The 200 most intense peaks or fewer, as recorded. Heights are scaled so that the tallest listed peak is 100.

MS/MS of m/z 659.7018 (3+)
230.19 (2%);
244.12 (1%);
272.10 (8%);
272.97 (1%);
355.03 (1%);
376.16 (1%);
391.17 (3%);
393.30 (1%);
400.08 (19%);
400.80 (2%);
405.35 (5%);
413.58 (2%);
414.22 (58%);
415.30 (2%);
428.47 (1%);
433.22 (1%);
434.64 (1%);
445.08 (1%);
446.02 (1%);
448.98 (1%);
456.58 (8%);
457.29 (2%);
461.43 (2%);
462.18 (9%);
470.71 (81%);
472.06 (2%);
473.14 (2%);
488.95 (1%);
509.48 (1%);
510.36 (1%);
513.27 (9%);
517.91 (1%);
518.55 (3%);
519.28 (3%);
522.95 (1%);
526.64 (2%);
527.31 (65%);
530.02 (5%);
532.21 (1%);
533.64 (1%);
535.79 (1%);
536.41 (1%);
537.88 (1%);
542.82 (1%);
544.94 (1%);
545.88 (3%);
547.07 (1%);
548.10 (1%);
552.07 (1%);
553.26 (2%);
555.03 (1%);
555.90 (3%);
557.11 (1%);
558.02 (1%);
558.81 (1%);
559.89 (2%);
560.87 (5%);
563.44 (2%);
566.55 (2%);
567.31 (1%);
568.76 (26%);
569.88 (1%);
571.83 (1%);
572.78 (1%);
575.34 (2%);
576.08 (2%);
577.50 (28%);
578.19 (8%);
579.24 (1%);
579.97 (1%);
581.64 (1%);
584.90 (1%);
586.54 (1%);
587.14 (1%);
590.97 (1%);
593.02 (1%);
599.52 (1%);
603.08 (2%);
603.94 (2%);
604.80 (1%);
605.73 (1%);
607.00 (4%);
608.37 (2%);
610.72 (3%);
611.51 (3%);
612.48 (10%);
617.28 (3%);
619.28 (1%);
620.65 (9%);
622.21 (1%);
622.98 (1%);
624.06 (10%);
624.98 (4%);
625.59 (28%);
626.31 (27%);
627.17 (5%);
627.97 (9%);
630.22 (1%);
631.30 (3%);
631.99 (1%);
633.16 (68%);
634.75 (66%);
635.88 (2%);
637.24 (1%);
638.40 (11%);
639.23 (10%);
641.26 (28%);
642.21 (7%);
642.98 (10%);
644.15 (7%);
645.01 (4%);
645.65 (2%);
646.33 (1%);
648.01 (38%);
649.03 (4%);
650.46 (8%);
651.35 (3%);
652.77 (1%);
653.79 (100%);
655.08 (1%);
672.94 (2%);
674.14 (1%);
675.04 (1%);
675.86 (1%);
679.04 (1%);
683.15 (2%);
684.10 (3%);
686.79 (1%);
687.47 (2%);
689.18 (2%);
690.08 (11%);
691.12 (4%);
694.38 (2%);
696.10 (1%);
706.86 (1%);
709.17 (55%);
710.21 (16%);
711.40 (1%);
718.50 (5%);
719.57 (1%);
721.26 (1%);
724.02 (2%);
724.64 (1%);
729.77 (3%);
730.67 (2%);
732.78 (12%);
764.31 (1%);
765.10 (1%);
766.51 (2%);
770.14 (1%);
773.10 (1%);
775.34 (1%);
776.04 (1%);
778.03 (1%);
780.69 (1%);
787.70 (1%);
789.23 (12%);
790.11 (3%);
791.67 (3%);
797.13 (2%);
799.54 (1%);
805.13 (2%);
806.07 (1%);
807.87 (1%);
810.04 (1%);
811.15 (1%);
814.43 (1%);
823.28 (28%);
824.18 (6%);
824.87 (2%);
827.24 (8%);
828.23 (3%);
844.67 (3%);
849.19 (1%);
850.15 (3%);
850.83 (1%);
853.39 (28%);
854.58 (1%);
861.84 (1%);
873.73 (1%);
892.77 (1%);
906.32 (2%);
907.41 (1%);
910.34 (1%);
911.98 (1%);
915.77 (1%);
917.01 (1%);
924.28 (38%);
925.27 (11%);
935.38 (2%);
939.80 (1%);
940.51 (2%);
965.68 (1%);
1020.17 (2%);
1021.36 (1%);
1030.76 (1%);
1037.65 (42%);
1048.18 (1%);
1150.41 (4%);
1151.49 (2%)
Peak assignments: y2 +PR = 272.10 | y3 +Q = 400.08 | y4 +L = 513.27 | y6 +PV = 709.17 | y7 +N = 823.28 | y8 +T = 924.28 | y9 +L = 1037.65 | y10 +L = 1150.41 | y13++ +GNH = 729.77 | b4 = 576.08 | b5 +N = 690.08 | b6 +H = 827.24 | b6++ = 414.22 | b7++ +L = 470.71 | b8++ +L = 527.31 | b9++ +T = 577.50 | b10++ +N = 634.75 | b11++ +P = 683.15 | b12++ +V = 732.78 | b13++ +L = 789.23 | b14++ +Q = 853.39 | b9-H2O++ = 568.76 | b10-H2O++ = 625.59 | precursor-H2O+++ = 653.79 | b5 M+1 = 691.12 | y6 M+1 = 710.21 | y7 M+1 = 824.18 | b6 M+1 = 828.23 | y8 M+1 = 925.27 | y10 M+1 = 1151.49
Ranked matches:
  (+229.16)-GTMGNHLLTNPVLQPR	firm, 99%
Mods: a TMT 6/10/11-plex tag on the N-terminus | Theoretical neutral mass: 1976.0829 Da | Precursor mass error: +0.4 ppm | Explained intensity: 60% | Backbone bonds with an ion: 12 of 15 | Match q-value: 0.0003 | Source protein: Adhesion G protein-coupled receptor L1 (Adgrl1, Q80TR1) | Protein's organism: Mus musculus | Stretches of unproven order: G1-M3, P15-R16

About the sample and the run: Sample organism: Mus musculus. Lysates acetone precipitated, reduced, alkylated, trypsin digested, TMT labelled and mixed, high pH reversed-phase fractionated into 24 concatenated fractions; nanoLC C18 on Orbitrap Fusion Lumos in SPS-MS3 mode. enzyme=trypsin. The experiment used CID for fragmentation. Fragment tolerance: 0.5 m/z.